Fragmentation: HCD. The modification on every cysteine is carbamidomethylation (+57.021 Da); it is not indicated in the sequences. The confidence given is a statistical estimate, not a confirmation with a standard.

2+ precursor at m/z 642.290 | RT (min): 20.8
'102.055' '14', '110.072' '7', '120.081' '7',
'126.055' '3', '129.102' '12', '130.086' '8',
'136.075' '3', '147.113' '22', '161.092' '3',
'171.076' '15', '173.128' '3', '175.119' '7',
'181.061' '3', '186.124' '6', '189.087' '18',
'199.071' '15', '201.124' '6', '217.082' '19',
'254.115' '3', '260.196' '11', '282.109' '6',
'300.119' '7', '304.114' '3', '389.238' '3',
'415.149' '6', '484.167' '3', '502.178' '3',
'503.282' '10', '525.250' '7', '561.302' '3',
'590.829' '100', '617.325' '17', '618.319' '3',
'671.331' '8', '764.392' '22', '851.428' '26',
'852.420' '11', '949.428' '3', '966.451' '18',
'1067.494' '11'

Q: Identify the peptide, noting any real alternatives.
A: ESTDSFNNELK, probability 0.99

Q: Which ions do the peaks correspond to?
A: 102.055 = a1; 120.081 = imm(F); 129.102 = y1-H2O; 130.086 = y1-NH3; 147.113 = y1; 189.087 = a2; 199.071 = b2-H2O; 217.082 = b2; 260.196 = y2; 300.119 = b3-H2O; 304.114 = internal STD; 389.238 = y3; 415.149 = b4-H2O; 502.178 = b5-H2O; 503.282 = y4; 525.250 = y9-H2O 2+; 617.325 = y5; 764.392 = y6; 851.428 = y7; 949.428 = y8-NH3; 966.451 = y8; 1067.494 = y9

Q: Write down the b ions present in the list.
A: b2.

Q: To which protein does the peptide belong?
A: SWI/SNF-related matrix-associated actin-dependent regulator of chromatin subfamily E member 1 (SMARCE1, Q969G3), residues 261 to 271.